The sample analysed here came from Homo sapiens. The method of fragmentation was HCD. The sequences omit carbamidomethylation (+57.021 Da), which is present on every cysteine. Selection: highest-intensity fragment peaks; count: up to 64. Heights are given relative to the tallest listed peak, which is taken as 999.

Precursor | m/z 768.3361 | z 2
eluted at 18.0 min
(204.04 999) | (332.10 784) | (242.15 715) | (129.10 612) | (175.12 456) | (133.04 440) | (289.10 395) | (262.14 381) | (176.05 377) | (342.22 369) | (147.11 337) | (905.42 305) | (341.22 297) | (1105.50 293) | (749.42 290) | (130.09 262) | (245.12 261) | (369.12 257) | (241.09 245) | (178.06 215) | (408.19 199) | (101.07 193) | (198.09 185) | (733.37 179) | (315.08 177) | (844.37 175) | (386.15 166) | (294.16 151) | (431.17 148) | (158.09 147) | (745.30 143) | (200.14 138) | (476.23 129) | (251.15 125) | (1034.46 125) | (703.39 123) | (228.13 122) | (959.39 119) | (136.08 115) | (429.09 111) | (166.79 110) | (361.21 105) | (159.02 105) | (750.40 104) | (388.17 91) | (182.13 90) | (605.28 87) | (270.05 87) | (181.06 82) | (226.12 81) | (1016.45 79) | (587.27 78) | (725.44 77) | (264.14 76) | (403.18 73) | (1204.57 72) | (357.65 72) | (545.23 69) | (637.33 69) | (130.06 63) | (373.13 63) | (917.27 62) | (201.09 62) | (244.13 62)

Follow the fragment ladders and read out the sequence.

The precursor ion (m/z 768.3361, charge 2+) has a neutral mass of 1534.658 Da.

y ladder, read from the C-terminal end, beginning with water plus a proton (19.018):
y1 147.11: +128.09 = K
y2 262.14: +115.03 = D
y3 361.21: +99.07 = V
y4 476.23: +115.02 = D
y5 605.28: +129.05 = E
y6 733.37: +128.09 = K
y8 905.42: +172.05 = a mass that would fit D + G
y9 1034.46: +129.04 = E
y10 1105.50: +71.04 = A
y11 1204.57: +99.07 = V
Gap from the last y ion to MH+: 331.09 = an unresolved gap

b ladder as read from the N-terminus, with a proton (1.007) as the base:
b1 204.04: +203.03 = C(+57.02) with the terminal +43.01
b2 332.10: +128.06 = Q
b3 431.17: +99.07 = V

Partial sequence: [Carbamyl]-CQVAE{172.05}KEDVDK.

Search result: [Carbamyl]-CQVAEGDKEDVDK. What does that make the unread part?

172.05 = GD (calculated 172.048)
Peptide mass: 1534.657 Da (calculated).

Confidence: 99%
Ion assignments: 101.07 = immonium Q, 129.10 = y1-H2O, 130.09 = y1-NH3, 133.04 = immonium C(cam), 147.11 = y1, 176.05 = a1, 204.04 = b1, 244.13 = y2-H2O, 262.14 = y2, 315.08 = b2-NH3, 332.10 = b2, 361.21 = y3, 403.18 = a3, 431.17 = b3, 476.23 = y4, 587.27 = y5-H2O, 605.28 = y5, 733.37 = y6, 905.42 = y8, 1016.45 = y9-H2O, 1034.46 = y9, 1105.50 = y10, 1204.57 = y11